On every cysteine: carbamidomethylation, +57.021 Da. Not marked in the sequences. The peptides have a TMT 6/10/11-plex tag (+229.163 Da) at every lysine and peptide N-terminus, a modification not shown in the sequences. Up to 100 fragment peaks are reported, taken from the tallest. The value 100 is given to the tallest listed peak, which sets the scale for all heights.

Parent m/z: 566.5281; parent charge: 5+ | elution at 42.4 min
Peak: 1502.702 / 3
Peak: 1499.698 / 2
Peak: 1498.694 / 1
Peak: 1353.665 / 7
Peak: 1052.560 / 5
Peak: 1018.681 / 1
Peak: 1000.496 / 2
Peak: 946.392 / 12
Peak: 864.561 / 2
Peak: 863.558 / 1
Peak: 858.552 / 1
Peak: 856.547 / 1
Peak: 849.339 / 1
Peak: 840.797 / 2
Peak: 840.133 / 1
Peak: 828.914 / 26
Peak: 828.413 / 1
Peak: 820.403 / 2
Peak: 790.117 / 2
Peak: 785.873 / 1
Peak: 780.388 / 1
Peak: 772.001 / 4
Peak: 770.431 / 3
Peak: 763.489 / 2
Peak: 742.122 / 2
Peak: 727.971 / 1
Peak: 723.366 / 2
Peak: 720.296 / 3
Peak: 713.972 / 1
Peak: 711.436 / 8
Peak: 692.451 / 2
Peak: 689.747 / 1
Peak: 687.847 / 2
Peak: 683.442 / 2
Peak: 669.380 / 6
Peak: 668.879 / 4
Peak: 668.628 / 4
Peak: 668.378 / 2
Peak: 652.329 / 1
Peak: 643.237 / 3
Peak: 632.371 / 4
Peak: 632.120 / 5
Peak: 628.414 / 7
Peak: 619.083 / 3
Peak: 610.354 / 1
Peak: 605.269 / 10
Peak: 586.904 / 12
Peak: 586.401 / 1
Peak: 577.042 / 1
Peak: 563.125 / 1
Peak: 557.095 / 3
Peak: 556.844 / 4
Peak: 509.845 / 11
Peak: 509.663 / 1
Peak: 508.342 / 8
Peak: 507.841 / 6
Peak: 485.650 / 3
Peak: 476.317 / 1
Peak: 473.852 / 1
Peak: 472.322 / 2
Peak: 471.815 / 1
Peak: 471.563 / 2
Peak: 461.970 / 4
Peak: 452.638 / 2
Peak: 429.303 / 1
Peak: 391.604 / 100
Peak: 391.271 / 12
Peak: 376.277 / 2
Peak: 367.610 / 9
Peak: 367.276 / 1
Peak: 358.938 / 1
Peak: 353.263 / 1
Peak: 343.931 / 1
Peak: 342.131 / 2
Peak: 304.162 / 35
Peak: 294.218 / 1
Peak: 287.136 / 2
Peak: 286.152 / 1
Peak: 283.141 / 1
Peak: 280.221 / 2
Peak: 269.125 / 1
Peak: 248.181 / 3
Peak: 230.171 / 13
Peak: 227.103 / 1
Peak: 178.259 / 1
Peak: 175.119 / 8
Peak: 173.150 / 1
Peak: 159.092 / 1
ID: KIKDPNAAKPEDWDER - firm
Elemental formula: C115[13C]16H210N28[15N]4O36
Monoisotopic mass: 2827.6004 Da
Bonds covered: 13 of 15
Source protein: Calreticulin (H671_3g9525, G3HCX8)
Taxon: Cricetulus griseus
Observed mass: 2827.604 Da
Stretches of unproven order: I2-K3, W13-D14
What each peak is: y1 (175.119), y2 (304.162), y4 (605.269), y5 (720.296), y6 (849.339), y7 (946.392), y8++ (652.329), y9++ (687.847), y10++ (723.366), y11++ (780.388), y12++ (828.914), b1++ (294.218), b3+++ (353.263), b4++ (586.904), b4+++ (391.604), b6++ (692.451), b6+++ (461.970), b7++ (727.971), b7+++ (485.650), b8++ (763.489), b9+++ (628.414), b12+++ (742.122), y2-H2O (286.152), y2-NH3 (287.136), y12-NH3++ (820.403), b6-H2O++ (683.442), p-NH3^5 (563.125), internal PE (227.103), internal PNA (283.141), internal PED (342.131), internal AK (429.303), internal PEDWD (643.237), internal PNAAK (711.436), immonium W (159.092), tag ion (230.171)

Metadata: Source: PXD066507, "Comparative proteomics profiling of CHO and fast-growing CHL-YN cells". Species sampled: Cricetulus griseus. Sample conditions: tmt channels: CHO-K1-IgG cells, CHL-YN-IgG cells, lung tissue (triplicates); fraction: 24. The protein sample was treated with trypsin for digestion. The instrument was Orbitrap Fusion Lumos, and the fragmentation method was HCD.